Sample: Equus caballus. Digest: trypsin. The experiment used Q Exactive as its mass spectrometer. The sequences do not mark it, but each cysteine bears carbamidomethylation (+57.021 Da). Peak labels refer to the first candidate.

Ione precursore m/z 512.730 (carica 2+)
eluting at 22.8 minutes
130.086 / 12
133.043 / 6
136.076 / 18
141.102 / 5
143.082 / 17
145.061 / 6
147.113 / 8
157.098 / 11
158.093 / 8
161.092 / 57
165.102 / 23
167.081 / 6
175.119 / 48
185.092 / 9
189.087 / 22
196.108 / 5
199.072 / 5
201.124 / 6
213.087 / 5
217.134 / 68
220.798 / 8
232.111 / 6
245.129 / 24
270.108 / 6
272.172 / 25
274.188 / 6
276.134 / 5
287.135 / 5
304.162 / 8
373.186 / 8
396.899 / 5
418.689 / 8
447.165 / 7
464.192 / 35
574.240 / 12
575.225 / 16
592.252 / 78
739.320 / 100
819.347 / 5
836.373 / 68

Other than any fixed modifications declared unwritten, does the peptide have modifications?
None to report.

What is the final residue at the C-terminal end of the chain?
Arginine [R].

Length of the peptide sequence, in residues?
Length: 8 residues.

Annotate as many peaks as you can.
- imm C(cam), 133.043
- int SP-CO, 157.098
- y1-NH3, 158.093
- a2, 161.092
- int SP-H2O, 167.081
- y1, 175.119
- int SP, 185.092
- b2, 189.087
- int PF-CO, 217.134
- int PF, 245.129
- int FQ, 276.134
- y2-NH3, 287.135
- y2, 304.162
- int PFQ, 373.186
- y6(2+), 418.689
- y3-NH3, 447.165
- y3, 464.192
- y4-H2O, 574.240
- y4-NH3, 575.225
- y4, 592.252
- y5, 739.320
- y6-NH3, 819.347
- y6, 836.373

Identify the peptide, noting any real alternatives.
TSPFQCER, probability 0.99

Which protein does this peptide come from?
Fibulin-7 (FBLN7, F6WD07), residues 341 to 348.

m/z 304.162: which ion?
What appears at m/z 304.162 is y2, namely the last 2 residues (ER), charge 1+.

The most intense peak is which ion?
At m/z 739.320 the ion is y5, which denotes the last 5 residues (FQCER), charge 1+.